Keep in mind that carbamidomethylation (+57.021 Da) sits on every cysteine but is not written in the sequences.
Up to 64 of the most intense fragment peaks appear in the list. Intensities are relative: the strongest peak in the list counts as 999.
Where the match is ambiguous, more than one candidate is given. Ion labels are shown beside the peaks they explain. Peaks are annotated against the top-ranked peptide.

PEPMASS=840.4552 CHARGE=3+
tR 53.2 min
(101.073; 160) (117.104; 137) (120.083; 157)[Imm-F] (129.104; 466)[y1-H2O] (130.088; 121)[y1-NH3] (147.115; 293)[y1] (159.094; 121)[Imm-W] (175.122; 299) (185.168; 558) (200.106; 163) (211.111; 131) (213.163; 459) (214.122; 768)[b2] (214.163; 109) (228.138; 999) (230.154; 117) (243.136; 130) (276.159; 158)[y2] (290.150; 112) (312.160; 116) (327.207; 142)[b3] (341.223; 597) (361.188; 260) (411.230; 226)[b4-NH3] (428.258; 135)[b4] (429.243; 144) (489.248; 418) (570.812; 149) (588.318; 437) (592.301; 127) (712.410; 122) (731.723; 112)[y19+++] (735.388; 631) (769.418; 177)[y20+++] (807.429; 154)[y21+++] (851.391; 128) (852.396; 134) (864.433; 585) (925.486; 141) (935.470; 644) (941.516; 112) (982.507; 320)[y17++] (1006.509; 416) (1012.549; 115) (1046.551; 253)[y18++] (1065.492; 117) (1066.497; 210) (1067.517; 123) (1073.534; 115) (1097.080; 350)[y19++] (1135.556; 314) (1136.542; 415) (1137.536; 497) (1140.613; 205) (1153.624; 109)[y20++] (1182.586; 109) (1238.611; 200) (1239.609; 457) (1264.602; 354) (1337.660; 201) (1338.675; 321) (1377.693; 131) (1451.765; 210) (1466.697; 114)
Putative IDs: {"VNITKDDVESSWSGVRPLIFEK": "probable"}
Theoretical neutral mass: 2518.3068 Da
Mass error: +14.7 ppm
Intensity explained: 24%
Cleavages seen: 7 of 21

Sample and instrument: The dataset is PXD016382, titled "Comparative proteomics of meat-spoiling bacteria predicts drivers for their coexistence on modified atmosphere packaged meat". Sample conditions: material: bacterial cells; medium: meat simulation medium; time: exponential growth phase. Proteins were subjected to digestion with trypsin. Precursors were fragmented using HCD; instrument: Q Exactive HF-X.